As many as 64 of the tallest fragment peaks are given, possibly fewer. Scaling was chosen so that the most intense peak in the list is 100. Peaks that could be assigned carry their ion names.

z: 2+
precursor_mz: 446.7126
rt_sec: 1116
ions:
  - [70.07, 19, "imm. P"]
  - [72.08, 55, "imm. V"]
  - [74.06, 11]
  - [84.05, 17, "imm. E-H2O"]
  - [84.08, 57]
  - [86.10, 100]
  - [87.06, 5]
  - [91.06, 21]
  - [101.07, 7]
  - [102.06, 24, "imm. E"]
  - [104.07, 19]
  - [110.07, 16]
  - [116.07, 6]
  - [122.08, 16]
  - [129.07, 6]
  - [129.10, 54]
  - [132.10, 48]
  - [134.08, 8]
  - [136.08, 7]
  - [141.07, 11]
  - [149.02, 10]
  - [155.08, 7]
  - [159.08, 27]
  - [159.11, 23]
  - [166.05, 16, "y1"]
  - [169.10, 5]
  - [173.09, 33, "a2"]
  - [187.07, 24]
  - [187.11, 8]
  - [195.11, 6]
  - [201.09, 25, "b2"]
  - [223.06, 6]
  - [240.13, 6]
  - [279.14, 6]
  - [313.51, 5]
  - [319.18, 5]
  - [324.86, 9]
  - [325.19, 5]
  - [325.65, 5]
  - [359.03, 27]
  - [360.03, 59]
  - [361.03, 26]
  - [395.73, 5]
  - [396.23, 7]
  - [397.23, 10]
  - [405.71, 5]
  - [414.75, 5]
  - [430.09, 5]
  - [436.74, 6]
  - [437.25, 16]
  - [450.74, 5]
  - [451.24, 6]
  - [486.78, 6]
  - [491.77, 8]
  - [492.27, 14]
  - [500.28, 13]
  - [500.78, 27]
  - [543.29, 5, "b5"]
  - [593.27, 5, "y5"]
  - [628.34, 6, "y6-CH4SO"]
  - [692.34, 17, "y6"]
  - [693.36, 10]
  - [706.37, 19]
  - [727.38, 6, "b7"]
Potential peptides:
* AEVRSPSM[Oxidation], 0.99
Elemental formula: C35H61N11O14S
Calculated monoisotopic mass: 891.4120 Da
Precursor error: -1.5 ppm
Explained intensity: 22%
Cleavages seen: 4 of 7
Protein match: Kinetochore-associated protein 1 (KNTC1, P50748)
Taxon: Homo sapiens

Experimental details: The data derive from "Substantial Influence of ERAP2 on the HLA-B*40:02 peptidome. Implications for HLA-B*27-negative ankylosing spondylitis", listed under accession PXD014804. The sample under study is from Homo sapiens. Experimental condition: strain: HMy2.C1R transfected with HLA-B*40:02; material: B lymphoblastoid cells; extract: HLA class I-bound peptides (W6/32 immunoaffinity, acid elution). Digestion: none; peptides measured without protease treatment. Peptides were fragmented with HCD and the spectra were recorded on Q Exactive.